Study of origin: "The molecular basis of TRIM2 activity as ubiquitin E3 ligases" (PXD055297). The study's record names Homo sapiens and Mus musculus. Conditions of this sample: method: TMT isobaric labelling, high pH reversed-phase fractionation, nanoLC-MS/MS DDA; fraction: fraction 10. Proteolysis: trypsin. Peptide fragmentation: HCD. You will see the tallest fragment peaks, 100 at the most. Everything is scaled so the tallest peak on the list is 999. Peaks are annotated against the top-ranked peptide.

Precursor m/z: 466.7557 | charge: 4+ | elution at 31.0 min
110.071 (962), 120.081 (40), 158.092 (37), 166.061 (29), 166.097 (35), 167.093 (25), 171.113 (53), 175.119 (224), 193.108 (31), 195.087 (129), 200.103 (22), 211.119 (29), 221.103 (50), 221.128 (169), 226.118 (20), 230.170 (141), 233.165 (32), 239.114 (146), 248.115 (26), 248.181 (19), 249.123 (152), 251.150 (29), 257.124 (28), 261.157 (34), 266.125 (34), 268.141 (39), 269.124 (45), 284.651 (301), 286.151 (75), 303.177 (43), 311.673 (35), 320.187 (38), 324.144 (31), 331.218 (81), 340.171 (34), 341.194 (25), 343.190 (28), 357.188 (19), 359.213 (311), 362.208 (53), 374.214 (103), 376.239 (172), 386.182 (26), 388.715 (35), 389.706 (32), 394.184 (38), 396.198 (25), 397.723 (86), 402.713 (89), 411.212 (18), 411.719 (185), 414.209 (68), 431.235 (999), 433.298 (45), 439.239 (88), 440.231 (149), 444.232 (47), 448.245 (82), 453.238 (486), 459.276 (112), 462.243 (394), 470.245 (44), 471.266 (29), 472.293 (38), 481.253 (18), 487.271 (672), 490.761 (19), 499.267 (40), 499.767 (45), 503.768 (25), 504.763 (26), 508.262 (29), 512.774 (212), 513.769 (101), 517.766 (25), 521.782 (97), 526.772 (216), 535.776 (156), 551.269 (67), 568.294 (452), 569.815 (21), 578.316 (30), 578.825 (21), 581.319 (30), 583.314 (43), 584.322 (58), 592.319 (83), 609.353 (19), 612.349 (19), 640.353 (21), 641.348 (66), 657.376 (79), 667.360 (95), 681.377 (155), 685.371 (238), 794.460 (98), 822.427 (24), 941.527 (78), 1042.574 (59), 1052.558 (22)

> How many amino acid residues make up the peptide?
14 residues.

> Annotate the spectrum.
110.071: imm. H
120.081: imm. F
158.092: y1-NH3
167.093: internal-HG-CO
175.119: y1
195.087: internal-HG
200.103: internal-AQ
211.119: internal-TH-CO
221.103: internal-TH-H2O
221.128: internal-TF-CO
226.118: internal-QP
230.170: intact tag
233.165: internal-FL-CO
239.114: internal-TH
249.123: internal-TF
251.150: internal-IH
257.124: internal-GAQ
261.157: internal-FL
266.125: internal-HGA
284.651: y5++
286.151: y2-NH3
303.177: y2
331.218: a1
341.194: y6++
357.188: y3-NH3
359.213: b1
362.208: internal-TFL
374.214: y3
386.182: internal-HTF
394.184: internal-HGAQ
402.713: b5-H2O++
411.719: b5++
414.209: y4-NH3
431.235: y4
453.238: b6-H2O++
459.276: a2
462.243: b6++
470.245: b2-NH3
471.266: y8++
487.271: b2
499.267: internal-HTFL
526.772: b7-H2O++
535.776: b7++
551.269: y5-NH3
568.294: y5
581.319: y10-H2O++
583.314: b8-H2O++
584.322: b3
592.319: b8++
640.353: b9-NH3++
657.376: a4
667.360: b4-H2O
681.377: y6
685.371: b4
794.460: y7
822.427: b5
941.527: y8
1042.574: y9

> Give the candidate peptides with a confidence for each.
- [+229.1629]-EQPTHTFLIHGAQR (near certain)